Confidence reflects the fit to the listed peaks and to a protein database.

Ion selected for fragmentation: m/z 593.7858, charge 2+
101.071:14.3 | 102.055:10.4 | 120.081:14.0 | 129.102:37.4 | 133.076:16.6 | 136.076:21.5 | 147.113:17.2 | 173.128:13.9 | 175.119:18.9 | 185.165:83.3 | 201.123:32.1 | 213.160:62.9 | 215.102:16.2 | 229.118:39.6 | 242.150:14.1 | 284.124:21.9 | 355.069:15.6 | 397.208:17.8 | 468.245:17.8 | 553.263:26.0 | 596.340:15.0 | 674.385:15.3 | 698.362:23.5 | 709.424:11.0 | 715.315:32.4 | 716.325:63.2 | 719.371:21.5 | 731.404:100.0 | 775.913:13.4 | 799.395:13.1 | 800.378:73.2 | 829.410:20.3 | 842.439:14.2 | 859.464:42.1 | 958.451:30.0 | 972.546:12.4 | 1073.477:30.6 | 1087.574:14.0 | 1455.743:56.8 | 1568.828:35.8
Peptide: LDEIYGSFDK (99%)
Chemical formula: C54H79N11O19 | Calculated mass: 1185.5554 Da | Matched intensity: 30% | Neutral mass: 1185.557 Da | Residues whose order the peaks leave open: G6-D9
Fragment annotation:
101.071:14.3 (unassigned) | 102.055:10.4 (imm(E)) | 120.081:14.0 (imm(F)) | 129.102:37.4 (y1-18) | 133.076:16.6 (unassigned) | 136.076:21.5 (imm(Y)) | 147.113:17.2 (y1) | 173.128:13.9 (unassigned) | 175.119:18.9 (unassigned) | 185.165:83.3 (unassigned) | 201.123:32.1 (a2) | 213.160:62.9 (unassigned) | 215.102:16.2 (unassigned) | 229.118:39.6 (b2) | 242.150:14.1 (unassigned) | 284.124:21.9 (unassigned) | 355.069:15.6 (unassigned) | 397.208:17.8 (unassigned) | 468.245:17.8 (unassigned) | 553.263:26.0 (y5) | 596.340:15.0 (unassigned) | 674.385:15.3 (unassigned) | 698.362:23.5 (unassigned) | 709.424:11.0 (unassigned) | 715.315:32.4 (unassigned) | 716.325:63.2 (y6) | 719.371:21.5 (unassigned) | 731.404:100.0 (unassigned) | 775.913:13.4 (unassigned) | 799.395:13.1 (unassigned) | 800.378:73.2 (unassigned) | 829.410:20.3 (y7) | 842.439:14.2 (unassigned) | 859.464:42.1 (unassigned) | 958.451:30.0 (y8) | 972.546:12.4 (unassigned) | 1073.477:30.6 (y9) | 1087.574:14.0 (unassigned) | 1455.743:56.8 (unassigned) | 1568.828:35.8 (unassigned)

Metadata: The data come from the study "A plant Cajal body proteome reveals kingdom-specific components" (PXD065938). Taxon: Nicotiana benthamiana. Sample conditions: material: leaf nuclear fractions and isolated Cajal bodies; extract: fluorescence-activated sorted nuclei and particles, crosslink reversed; method: label-free, Orbitrap Exploris 480, top20 HCD; pooled peak list. Peptides were produced with trypsin as the protease. These are deconvoluted peaks, so an ion of higher charge, the precursor included, can appear at its 1+ m/z.